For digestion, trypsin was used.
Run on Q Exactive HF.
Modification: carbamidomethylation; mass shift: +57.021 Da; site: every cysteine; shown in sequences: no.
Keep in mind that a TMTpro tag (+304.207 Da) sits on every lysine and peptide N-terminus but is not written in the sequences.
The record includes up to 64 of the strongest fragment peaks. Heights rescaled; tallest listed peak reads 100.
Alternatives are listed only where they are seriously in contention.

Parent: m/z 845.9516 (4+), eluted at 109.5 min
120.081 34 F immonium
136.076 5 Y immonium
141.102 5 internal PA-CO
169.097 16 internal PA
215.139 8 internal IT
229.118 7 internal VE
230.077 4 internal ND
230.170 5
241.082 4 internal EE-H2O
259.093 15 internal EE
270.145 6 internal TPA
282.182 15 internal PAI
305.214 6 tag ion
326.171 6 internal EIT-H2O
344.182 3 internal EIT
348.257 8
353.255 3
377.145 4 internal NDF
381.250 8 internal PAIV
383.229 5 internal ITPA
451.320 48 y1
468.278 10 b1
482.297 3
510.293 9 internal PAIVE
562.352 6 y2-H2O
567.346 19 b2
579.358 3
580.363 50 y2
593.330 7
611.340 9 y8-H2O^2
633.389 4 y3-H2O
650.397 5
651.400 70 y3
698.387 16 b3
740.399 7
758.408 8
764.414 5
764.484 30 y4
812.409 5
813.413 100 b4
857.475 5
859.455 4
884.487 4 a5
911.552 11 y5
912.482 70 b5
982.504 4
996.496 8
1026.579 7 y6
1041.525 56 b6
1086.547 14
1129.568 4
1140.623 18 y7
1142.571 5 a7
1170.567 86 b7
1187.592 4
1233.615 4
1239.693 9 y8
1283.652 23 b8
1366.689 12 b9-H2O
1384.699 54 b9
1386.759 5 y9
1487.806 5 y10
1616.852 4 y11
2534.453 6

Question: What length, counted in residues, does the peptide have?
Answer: Number of residues: 24.

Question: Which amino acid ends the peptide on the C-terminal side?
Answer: Lysine, written K.

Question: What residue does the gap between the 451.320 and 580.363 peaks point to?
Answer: For a gap of 129.043, the match is glutamate (E), with residue mass 129.043.

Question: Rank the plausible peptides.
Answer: YVMDVEEITPAIVETFVNDFLAEK [secure]

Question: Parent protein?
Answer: Nucleoredoxin (Nxn, A0A8I6A4C2), residues 406 to 429.

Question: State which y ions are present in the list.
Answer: y1, y2, y3, y4, y5, y6, y7, y8, y9, y10 and y11.

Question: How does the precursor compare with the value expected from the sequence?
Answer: Error +0.4 ppm vs. calculated m/z 845.9512.